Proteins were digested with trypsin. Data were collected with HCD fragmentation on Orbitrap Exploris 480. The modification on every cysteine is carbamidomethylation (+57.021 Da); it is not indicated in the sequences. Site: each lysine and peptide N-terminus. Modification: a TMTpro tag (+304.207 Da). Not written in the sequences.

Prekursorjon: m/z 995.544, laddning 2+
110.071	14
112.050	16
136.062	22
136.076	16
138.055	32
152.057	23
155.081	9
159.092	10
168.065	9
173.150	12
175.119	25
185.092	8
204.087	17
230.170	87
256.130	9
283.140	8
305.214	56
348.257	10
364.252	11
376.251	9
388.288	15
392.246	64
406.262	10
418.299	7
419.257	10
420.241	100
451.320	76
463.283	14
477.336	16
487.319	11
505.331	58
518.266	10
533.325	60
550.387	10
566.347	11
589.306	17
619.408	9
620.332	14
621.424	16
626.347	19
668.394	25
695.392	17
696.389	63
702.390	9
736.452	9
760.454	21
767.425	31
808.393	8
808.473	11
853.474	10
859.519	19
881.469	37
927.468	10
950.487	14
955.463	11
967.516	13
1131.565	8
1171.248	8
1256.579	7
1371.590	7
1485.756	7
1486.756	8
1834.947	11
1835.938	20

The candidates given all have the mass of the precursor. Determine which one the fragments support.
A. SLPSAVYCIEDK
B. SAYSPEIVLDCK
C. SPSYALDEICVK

The answer is A.

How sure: 0.99
Explained peaks: [(136.076, "imm Y"), (256.130, "int PSA"), (305.214, "whole tag"), (364.252, "a1"), (392.246, "b1"), (451.320, "y1"), (477.336, "a2"), (487.319, "b2-H2O"), (505.331, "b2"), (566.347, "y2"), (695.392, "y3"), (760.454, "b5"), (808.473, "y4"), (859.519, "b6"), (950.487, "y5-H2O"), (1131.565, "y6"), (1485.756, "y10"), (1486.756, "y10 isotope")]